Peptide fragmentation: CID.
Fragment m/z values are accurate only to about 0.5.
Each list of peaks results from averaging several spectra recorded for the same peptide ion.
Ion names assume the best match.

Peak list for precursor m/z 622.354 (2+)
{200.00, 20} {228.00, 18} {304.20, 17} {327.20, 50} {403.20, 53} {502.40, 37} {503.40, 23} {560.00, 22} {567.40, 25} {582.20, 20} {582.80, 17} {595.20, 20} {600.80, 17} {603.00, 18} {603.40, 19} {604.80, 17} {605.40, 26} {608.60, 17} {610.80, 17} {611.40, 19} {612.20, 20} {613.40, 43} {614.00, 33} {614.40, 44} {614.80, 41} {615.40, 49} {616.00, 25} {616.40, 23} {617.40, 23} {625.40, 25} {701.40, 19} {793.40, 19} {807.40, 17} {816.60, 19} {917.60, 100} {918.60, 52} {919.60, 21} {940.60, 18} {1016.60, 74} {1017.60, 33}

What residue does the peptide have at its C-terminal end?
Residue: arginine (R).

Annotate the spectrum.
304.20 y2 | 403.20 y3 | 502.40 y4 | 615.40 y5 | 816.60 y7 | 917.60 y8 | 1016.60 y9 | 327.20 b3 | 940.60 b9 | 611.40 b6-H2O | 613.40 precursor-H2O 2+ | 918.60 y8 isotope | 1017.60 y9 isotope

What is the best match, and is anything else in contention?
NLVTNSLVVER [99%]